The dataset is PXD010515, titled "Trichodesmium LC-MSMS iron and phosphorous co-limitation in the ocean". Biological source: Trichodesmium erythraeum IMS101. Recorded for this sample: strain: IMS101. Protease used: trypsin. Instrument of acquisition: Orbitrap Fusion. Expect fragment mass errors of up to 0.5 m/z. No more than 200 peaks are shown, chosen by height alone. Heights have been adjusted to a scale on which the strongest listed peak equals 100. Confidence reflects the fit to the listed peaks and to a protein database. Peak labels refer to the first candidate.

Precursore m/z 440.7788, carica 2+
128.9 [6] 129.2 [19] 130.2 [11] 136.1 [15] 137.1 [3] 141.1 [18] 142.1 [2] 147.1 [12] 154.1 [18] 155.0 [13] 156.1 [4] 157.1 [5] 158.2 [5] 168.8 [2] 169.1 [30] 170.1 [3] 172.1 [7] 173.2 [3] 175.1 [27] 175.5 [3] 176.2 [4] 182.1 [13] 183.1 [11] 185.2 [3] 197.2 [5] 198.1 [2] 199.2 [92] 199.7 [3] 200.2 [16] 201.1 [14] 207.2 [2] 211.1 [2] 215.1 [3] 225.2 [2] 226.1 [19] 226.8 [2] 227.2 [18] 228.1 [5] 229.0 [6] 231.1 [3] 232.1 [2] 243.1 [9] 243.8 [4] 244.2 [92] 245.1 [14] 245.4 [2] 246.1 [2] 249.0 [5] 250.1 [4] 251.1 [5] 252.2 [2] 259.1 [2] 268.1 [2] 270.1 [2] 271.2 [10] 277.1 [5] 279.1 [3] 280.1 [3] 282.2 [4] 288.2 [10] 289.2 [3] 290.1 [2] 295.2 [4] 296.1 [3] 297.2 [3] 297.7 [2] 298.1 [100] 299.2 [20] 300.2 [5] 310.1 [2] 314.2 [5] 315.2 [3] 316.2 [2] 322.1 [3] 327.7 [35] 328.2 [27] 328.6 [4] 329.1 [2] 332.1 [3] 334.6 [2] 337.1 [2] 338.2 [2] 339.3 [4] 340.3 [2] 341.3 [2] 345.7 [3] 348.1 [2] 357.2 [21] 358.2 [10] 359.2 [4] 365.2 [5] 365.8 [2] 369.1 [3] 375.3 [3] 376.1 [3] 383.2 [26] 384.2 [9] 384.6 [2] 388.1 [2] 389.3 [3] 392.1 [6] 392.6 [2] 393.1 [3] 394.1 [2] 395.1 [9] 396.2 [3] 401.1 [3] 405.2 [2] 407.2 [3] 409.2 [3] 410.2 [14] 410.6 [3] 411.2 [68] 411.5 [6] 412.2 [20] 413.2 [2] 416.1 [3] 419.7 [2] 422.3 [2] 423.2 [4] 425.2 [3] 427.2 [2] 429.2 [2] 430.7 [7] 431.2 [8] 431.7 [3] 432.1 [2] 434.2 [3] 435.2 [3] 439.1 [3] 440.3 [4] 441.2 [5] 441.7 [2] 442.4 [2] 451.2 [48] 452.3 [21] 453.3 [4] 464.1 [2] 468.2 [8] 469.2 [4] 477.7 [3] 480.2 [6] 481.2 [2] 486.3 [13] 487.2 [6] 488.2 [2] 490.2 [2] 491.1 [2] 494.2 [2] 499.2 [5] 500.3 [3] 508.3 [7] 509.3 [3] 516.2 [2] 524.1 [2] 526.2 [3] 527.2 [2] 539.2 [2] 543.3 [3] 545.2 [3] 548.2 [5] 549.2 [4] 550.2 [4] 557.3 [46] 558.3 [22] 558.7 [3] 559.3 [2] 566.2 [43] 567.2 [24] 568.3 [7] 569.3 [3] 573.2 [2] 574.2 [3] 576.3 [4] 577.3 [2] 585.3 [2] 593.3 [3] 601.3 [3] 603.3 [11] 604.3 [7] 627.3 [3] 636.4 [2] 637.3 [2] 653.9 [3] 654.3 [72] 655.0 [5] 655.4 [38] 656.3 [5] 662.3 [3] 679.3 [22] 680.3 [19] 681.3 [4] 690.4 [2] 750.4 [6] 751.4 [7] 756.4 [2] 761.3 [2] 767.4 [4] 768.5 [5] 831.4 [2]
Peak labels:
147.1: y1
244.2: y2
357.2: y3
486.3: y4
557.3: y5
654.3: y6
327.7: y6^2+
767.4: y7
395.1: b4
129.2: y1-H2O
226.1: y2-H2O
199.2: a2
396.2: b4 isotope
558.3: y5 isotope
First choice: ILPAELPK
Reliability: 99%
Modifications: none
Formula: C42H73N9O11
Calculated mass: 879.5430 Da
Error: +0.1 ppm
Bonds covered: 7 of 7
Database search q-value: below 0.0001
Protein: DUF6603 domain-containing protein (Tery_1092, Q116W6)
Species: Trichodesmium erythraeum
Stretches of unproven order: none